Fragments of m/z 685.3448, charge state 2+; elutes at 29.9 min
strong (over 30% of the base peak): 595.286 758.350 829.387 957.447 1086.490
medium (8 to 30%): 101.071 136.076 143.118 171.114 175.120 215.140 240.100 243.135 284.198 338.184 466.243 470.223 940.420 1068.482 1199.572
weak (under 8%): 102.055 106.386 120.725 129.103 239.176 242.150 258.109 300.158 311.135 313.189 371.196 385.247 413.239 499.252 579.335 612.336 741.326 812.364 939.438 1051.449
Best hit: GLIEQAYEQYR [very high, 99%]
Elemental formula: C61H92N16O20; Share of listed intensity explained: 93%; Bonds covered: 9 of 10; Precursor neutral mass: 1368.675 Da
Marked peaks:
175.120: y1 +R
338.184: y2 +Y
466.243: y3 +Q
595.286: y4 +E
758.350: y5 +Y
829.387: y6 +A
957.447: y7 +Q
1086.490: y8 +E
1199.572: y9 +I
171.114: b2 +GL
284.198: b3 +I
413.239: b4 +E
612.336: b6 +QA
741.326: y5-NH3
812.364: y6-NH3
939.438: y7-H2O
940.420: y7-NH3
470.223: y7-H2O 2+
1068.482: y8-H2O
143.118: a2
385.247: a4
215.140: IE-CO internal
240.100: EQ-H2O internal
243.135: IE internal
258.109: EQ internal
371.196: IEQ internal
101.071: imm(Q)
102.055: imm(E)
136.076: imm(Y)

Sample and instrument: Taxon: Desulfofundulus sp. TPOSR. The digest was prepared with trypsin. Spectra were recorded on Orbitrap Exploris 480 using HCD fragmentation.